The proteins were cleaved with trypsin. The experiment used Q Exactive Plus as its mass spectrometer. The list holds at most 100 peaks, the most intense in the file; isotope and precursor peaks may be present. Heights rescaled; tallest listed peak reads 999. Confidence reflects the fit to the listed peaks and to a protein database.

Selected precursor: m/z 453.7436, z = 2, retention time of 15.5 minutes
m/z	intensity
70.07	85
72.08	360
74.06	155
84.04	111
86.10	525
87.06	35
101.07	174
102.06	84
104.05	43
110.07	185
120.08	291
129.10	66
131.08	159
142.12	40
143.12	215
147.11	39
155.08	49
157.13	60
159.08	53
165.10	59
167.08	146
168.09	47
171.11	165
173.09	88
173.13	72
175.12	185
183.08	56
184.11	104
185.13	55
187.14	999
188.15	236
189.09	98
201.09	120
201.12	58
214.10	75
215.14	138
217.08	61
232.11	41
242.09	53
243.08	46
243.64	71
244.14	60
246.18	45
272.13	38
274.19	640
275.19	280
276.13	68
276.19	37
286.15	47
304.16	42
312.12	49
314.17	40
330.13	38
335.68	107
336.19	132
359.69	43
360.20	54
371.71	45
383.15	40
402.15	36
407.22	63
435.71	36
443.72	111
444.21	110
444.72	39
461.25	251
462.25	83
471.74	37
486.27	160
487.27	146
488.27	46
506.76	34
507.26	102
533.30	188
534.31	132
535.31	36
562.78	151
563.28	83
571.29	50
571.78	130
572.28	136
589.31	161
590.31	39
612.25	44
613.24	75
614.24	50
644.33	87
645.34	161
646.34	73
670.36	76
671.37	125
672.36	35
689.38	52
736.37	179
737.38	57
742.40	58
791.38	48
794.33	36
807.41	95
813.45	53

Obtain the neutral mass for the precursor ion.
Applying (m/z − 1.00728) × 2 yields 905.473 Da.

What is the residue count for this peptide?
Residues: 8.

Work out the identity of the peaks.
y1 +R = 175.12, y3 +AN = 360.20, y4 +T = 461.25, y5 +Q = 589.31, y6 +F = 736.37, y7 +A = 807.41, b2 +VA = 171.11, y5-17 = 572.28, y5-18^2+ = 286.15, y6-18^2+ = 359.69, a2 = 143.12, imm. V = 72.08, imm. T = 74.06, imm. Q-17 = 84.04, imm. N = 87.06, imm. Q = 101.07, imm. F = 120.08, y4 isotope = 462.25, y5 isotope = 590.31, y6 isotope = 737.38

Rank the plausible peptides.
VAFQTANR
ID confidence: 99%

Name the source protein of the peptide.
Transmembrane protein 256 homolog (NEZAVI_LOCUS8462, A0A9P0HBI6), residues 101 to 108.

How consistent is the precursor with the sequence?
The expected m/z is 453.7432, making the error +0.8 ppm.